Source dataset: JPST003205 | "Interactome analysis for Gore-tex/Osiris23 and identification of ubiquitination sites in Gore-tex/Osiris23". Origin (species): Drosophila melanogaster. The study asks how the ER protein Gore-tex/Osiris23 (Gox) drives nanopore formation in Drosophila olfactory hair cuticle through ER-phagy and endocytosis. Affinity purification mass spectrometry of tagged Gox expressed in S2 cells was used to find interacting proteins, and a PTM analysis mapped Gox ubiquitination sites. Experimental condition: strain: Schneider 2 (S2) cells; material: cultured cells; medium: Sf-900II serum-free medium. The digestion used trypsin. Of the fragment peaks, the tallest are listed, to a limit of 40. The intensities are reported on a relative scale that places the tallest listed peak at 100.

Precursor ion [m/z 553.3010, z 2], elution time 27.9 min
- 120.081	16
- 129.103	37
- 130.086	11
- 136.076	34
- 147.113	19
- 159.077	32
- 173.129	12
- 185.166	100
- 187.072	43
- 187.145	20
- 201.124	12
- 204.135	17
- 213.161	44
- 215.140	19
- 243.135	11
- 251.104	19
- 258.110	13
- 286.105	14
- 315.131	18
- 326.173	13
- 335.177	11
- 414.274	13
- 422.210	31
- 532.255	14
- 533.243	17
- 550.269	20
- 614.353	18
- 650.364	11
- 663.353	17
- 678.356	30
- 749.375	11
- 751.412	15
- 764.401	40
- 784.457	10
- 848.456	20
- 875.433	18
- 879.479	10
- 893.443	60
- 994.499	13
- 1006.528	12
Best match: VLETIQSMGK
Chance of being right: 0.99
Lower-ranked matches: none close
Modifications: none
Elemental formula: C47H84N12O16S
Calculated monoisotopic mass: 1104.5849 Da
Mass error: +2.3 ppm
From protein: 26S proteasome non-ATPase regulatory subunit 11 (Rpn6, Q7KLV9)
Neutral mass: 1104.587 Da
Order not shown by the fragments: none
Fragment ions:
- 120.081	16 unknown
- 129.103	37 y1-H2O
- 130.086	11 y1-NH3
- 136.076	34 unknown
- 147.113	19 y1
- 159.077	32 unknown
- 173.129	12 unknown
- 185.166	100 a2
- 187.072	43 unknown
- 187.145	20 int. TI-CO
- 201.124	12 unknown
- 204.135	17 y2
- 213.161	44 b2
- 215.140	19 int. TI
- 243.135	11 int. LE
- 251.104	19 unknown
- 258.110	13 unknown
- 286.105	14 unknown
- 315.131	18 unknown
- 326.173	13 unknown
- 335.177	11 y3
- 414.274	13 unknown
- 422.210	31 y4
- 532.255	14 y5-H2O
- 533.243	17 y5-NH3
- 550.269	20 y5
- 614.353	18 unknown
- 650.364	11 unknown
- 663.353	17 y6
- 678.356	30 unknown
- 749.375	11 unknown
- 751.412	15 unknown
- 764.401	40 y7
- 784.457	10 unknown
- 848.456	20 unknown
- 875.433	18 y8-H2O
- 879.479	10 unknown
- 893.443	60 y8
- 994.499	13 unknown
- 1006.528	12 y9